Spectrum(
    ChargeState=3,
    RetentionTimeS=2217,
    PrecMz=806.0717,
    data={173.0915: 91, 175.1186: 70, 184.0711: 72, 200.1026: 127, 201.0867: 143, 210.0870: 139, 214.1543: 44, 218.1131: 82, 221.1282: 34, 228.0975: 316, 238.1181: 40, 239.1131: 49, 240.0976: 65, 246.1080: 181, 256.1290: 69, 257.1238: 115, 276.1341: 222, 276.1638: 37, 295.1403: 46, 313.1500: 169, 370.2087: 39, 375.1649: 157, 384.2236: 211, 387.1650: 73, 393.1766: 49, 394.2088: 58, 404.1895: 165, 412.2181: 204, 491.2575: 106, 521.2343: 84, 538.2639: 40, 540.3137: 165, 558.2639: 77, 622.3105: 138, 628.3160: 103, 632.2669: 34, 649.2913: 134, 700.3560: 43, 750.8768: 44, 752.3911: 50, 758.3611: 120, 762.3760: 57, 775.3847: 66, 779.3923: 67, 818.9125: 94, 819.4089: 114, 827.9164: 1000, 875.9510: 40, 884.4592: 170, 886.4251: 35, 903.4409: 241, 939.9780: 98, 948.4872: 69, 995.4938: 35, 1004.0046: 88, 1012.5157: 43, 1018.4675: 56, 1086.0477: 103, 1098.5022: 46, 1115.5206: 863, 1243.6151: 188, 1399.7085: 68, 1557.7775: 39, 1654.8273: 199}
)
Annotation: 175.1186: y1 +R | 276.1638: y2 +T | 491.2575: y4 +SQ | 628.3160: y5 +H | 775.3847: y6 +F | 903.4409: y7 +Q | 1018.4675: y8 +D | 1115.5206: y9 +P | 558.2639: y9++ | 1243.6151: y10 +K | 622.3105: y10++ | 1399.7085: y12 +GV | 700.3560: y12++ | 750.8768: y13++ +T | 1557.7775: y14 +G | 779.3923: y14++ | 1654.8273: y15 +P | 827.9164: y15++ | 884.4592: y16++ +L | 948.4872: y17++ +Q | 1012.5157: y18++ +Q | 1086.0477: y19++ +F | 246.1080: b2 +[Carbamidomethyl]-ST | 393.1766: b3 +F | 521.2343: b4 +Q | 649.2913: b5 +Q | 762.3760: b6 +L | 758.3611: y6-NH3 | 1098.5022: y9-NH3 | 818.9125: y15-H2O++ | 819.4089: y15-NH3++ | 875.9510: y16-NH3++ | 939.9780: y17-NH3++ | 1004.0046: y18-NH3++ | 228.0975: b2-H2O | 375.1649: b3-H2O | 632.2669: b5-NH3 | 218.1131: a2 | 238.1181: PGT-H2O internal | 256.1290: PGT internal | 257.1238: QQ internal | 276.1341: FQ internal | 313.1500: PGTG internal | 370.2087: QQL internal | 404.1895: FQQ internal | 412.2181: PGTGV internal | 540.3137: PGTGVK internal
Peptide candidates: {"[Carbamidomethyl]-STFQQLPGTGVKPDQFHSQTR": "leaning"}
Neutral mass: 2415.193 Da

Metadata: The sample derives from Escherichia coli. Protein digestion was performed with trypsin. Acquisition details: instrument Q Exactive, fragmentation HCD.